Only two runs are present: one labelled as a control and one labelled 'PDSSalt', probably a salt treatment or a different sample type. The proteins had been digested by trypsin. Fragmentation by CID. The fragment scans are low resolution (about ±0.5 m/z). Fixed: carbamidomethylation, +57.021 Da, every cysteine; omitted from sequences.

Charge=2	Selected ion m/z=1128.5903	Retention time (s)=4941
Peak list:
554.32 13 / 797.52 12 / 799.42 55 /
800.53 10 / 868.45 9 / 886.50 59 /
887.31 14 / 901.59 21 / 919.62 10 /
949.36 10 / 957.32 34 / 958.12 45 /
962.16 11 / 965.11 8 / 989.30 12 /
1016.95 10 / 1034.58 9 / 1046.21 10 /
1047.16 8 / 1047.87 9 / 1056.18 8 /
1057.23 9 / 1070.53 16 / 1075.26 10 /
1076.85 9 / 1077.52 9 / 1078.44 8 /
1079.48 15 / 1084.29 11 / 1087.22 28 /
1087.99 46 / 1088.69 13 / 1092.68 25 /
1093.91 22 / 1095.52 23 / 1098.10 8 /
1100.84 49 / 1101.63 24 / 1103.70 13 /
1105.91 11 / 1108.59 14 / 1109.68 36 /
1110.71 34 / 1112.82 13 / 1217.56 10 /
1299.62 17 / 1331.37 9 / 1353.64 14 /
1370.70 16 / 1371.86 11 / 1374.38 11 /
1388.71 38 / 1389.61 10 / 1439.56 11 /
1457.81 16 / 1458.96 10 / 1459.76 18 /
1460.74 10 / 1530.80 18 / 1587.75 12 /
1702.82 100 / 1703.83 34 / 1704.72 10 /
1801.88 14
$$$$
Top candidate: LDILVN(deam)GAAGNFLASPEDLTPK (very high, 99%)
Modified residues: deamidation on N6
Molecular formula: C101H162N24O34
Calculated mass: 2255.1685 Da
Mass error: -1.1 ppm
Intensity explained: 52%
Bond coverage: 12 of 21
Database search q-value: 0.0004
Precursor neutral mass: 2255.166 Da
Residues the ladder does not order: L1-I3, G10-N11, P16-K22
Assigned peaks: 799.42: y7; 886.50: y8; 957.32: y9; 1070.53: y10; 1217.56: y11; 1388.71: y13; 1459.76: y14; 1530.80: y15; 1587.75: y16; 1702.82: y17; 1801.88: y18; 901.59: y18(2+); 958.12: y19(2+); 554.32: b5; 797.52: b8; 868.45: b9; 1299.62: b13; 1370.70: b14; 1457.81: b15; 1353.64: b14-NH3; 800.53: y7+i; 887.31: y8+i; 1371.86: b14+i; 1389.61: y13+i; 1458.96: b15+i; 1460.74: y14+i; 1703.83: y17+i